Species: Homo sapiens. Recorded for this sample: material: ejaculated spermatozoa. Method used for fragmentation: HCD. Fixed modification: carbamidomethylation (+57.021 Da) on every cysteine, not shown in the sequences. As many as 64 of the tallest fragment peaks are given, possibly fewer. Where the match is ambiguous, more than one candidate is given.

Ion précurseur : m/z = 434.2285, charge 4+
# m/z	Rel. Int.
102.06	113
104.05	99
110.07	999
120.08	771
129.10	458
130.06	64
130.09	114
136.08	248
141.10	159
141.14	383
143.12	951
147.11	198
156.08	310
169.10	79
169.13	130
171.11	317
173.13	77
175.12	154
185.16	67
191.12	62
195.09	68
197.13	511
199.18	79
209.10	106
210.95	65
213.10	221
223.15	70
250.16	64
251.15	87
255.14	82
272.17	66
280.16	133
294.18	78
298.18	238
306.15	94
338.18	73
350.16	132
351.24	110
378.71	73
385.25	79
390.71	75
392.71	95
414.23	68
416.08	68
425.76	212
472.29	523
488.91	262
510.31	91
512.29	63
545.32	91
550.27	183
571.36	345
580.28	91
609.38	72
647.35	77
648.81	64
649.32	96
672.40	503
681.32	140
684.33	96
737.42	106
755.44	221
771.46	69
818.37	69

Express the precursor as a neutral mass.
1732.885 Da, i.e. (m/z − 1.00728) × 4.

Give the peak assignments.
{"imm(H)": 110.07, "a2+": 143.12, "b2+": 171.11, "y1+": 156.08, "y13+++": 488.91, "y2+": 213.10, "y5+": 550.27, "y6+": 681.32, "y3+": 350.16, "imm(M)": 104.05, "y11++ isotope": 649.32, "y12++": 684.33, "internal PAH": 306.15, "y10++": 580.28, "internal PAHLLD": 647.35, "internal SLH": 338.18, "y7+": 818.37, "y2-H2O+": 195.09, "y11++": 648.81}

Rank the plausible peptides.
GLVPAHLLDHMSLHGH
Confidence: 99%

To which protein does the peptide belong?
RIMS-binding protein 3A (RIMBP3, Q9UFD9), residues 1624 to 1639 (not unique: other genes encoding it, 2).

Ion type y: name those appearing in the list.
y1, y2, y3, y5, y6, y7, y10, y11, y12 and y13.

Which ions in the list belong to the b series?
b2.